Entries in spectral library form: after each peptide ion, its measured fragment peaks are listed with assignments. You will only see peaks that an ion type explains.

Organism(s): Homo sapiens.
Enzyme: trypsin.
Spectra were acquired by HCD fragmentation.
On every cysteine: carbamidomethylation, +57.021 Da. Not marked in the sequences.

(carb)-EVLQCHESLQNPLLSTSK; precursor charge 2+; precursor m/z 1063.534
173.056 23 <b1>
234.145 20 <y2>
272.124 58 <b2>
335.191 17 <y3>
385.208 53 <b3>
422.223 100 <y4>
535.311 51 <y5>
727.391 14 <y13++>
745.447 83 <y7>
807.398 16 <y14++>
810.361 16 <b6>
859.490 55 <y8>
927.974 21 <y16++>
939.400 42 <b7>
970.527 15 <y9-NH3>
977.511 20 <y17++>
987.548 48 <y9>
1026.442 23 <b8>
1055.011 69 <prec-NH3++>
1187.667 83 <y11>
1267.591 23 <b10>
1316.703 51 <y12>
1364.594 18 <b11-NH3>
1381.609 79 <b11>
1453.759 44 <y13>
1613.792 59 <y14>
1704.818 32 <b14>
1854.948 16 <y16>
Chance of being right: 0.99

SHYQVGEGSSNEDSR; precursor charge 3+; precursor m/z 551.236
136.075 5 <imm. Y>
175.119 7 <y1>
187.072 22 <int GE>
197.104 5 <a2>
225.098 47 <b2>
262.152 97 <y2>
292.128 10 <int YQ>
370.152 7 <b3-H2O>
377.179 35 <y3>
388.162 35 <b3>
488.217 23 <y4-H2O>
506.220 41 <y4>
516.219 100 <b4>
615.291 46 <b5>
620.263 62 <y5>
672.320 41 <b6>
690.271 26 <y6-NH3>
707.292 82 <y6>
794.322 38 <y7>
801.347 12 <b7>
833.341 12 <y8-H2O>
851.345 83 <y8>
858.368 22 <b8>
945.402 8 <b9>
962.375 7 <y9-H2O>
Chance of being right: 0.99

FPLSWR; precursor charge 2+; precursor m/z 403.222
120.081 52 <imm. F>
158.093 4 <y1-NH3>
159.092 4 <imm. W>
175.119 18 <y1>
183.150 41 <int PL-CO>
201.125 2 <int LS>
211.145 10 <int PL>
217.134 17 <a2>
245.129 7 <b2>
246.126 3 <int SW-CO>
274.119 7 <int SW>
298.177 2 <int PLS>
320.682 7 <y5-H2O++>
329.688 43 <y5++>
344.173 7 <y2-NH3>
361.199 8 <y2>
431.202 4 <y3-NH3>
448.231 92 <y3>
543.305 6 <y4-H2O>
544.292 5 <y4-NH3>
561.316 100 <y4>
640.359 1 <y5-H2O>
641.345 3 <y5-NH3>
658.368 44 <y5>
Chance of being right: 0.99